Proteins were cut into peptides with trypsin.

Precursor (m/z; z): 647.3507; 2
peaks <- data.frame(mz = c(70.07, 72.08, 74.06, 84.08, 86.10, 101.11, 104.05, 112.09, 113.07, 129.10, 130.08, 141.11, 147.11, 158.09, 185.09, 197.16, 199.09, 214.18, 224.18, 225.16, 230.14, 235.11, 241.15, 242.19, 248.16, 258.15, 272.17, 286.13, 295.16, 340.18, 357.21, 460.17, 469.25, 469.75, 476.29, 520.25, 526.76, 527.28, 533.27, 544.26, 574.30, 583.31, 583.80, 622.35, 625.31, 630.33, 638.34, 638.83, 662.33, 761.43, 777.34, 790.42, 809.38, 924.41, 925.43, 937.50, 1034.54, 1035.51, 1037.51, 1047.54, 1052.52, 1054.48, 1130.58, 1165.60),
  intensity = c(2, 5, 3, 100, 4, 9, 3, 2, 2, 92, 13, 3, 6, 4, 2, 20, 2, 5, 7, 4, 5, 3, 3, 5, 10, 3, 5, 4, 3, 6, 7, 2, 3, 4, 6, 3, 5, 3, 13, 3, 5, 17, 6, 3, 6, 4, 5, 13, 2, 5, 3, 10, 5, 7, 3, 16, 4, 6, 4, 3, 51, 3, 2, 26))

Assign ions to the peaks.
147.11 is y1, 248.16 is y2, 533.27 is y5, 790.42 is y7, 937.50 is y8, 469.25 is y8++, 1052.52 is y9, 526.76 is y9++, 1165.60 is y10, 583.31 is y10++, 242.19 is b2, 357.21 is b3, 761.43 is b6, 574.30 is b10++, 129.10 is y1-H2O, 130.08 is y1-NH3, 230.14 is y2-H2O, 1035.51 is y9-NH3, 224.18 is b2-H2O, 225.16 is b2-NH3, 340.18 is b3-NH3, 1130.58 is b10-NH3, 101.11 is a1, 638.34 is precursor-H2O++, 638.83 is precursor-NH3++, 258.15 is TR internal, 520.25 is DFTR internal, 70.07 is imm(P), 74.06 is imm(T), 84.08 is imm(K-NH3), 86.10 is imm(L/I), 104.05 is imm(M), 112.09 is imm(R-NH3), 583.80 is y10++ isotope

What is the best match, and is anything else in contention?
1) KLDFTRPGMTK: 99%